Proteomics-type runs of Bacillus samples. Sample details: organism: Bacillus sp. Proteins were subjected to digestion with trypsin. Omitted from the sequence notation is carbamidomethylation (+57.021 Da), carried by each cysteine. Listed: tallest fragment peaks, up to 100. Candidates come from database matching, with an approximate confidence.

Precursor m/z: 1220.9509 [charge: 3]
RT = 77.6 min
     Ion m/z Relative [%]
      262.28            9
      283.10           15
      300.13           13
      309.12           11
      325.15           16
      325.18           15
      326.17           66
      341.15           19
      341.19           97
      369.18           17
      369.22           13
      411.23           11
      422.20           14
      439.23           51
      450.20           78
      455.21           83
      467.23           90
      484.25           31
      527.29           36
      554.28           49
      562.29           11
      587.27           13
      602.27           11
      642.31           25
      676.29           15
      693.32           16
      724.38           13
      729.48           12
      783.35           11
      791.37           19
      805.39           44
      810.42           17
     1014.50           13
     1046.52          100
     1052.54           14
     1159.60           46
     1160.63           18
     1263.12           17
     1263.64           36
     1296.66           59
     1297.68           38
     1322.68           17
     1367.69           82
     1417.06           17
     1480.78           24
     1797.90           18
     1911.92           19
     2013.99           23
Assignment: AALNNPEVEVVAVNDLTDANMLAHLLQYDSVHGK (probable)
Mods: none
Formula: C159H254N44O53S
Mass error: +1.5 ppm
Share of listed intensity explained: 60%
Cleavages seen: 13 of 33
Precursor neutral mass: 3659.831 Da
Labelled peaks:
| m/z | ion |
|---|---|
| 326.17 | int PEV |
| 341.19 | y3 |
| 439.23 | int LNNP |
| 467.23 | y8++ |
| 484.25 | b5 |
| 527.29 | y5 |
| 554.28 | int PEVEV |
| 642.31 | y6 |
| 693.32 | b7-NH3 |
| 805.39 | y7 |
| 1046.52 | y9 |
| 1159.60 | y10 |
| 1263.12 | y23++ |
| 1263.64 | y23++ isotope |
| 1296.66 | y11 |
| 1367.69 | y12 |
| 1480.78 | y13 |
| 1911.92 | y17 |